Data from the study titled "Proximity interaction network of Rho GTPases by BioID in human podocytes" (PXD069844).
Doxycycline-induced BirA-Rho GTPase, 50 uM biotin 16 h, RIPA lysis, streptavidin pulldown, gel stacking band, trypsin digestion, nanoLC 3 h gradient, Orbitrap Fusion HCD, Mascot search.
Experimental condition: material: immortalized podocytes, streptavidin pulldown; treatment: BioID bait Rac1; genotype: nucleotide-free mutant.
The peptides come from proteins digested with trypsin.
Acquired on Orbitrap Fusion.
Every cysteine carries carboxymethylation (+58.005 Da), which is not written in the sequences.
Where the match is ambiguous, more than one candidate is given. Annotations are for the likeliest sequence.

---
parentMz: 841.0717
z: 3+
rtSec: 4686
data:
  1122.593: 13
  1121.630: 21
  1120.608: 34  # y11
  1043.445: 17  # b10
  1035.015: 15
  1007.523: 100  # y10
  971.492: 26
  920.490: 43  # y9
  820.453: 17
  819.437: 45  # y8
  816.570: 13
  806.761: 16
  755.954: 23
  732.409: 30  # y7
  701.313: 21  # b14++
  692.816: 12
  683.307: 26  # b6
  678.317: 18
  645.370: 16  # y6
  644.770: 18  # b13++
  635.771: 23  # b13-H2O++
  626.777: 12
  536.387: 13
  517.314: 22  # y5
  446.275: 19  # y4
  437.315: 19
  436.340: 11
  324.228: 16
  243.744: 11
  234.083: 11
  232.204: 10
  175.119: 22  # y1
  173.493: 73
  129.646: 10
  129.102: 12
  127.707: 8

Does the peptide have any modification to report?
No modifications to list.

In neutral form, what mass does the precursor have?
Applying (m/z − 1.00728) × 3 yields 2520.193 Da.

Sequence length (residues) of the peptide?
25 residues.

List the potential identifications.
1. SSHLEETGSDSGTLLSTSSQASLAR (confident, 99%)

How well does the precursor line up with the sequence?
The m/z should be 841.0719 in theory, so the error is -0.3 ppm.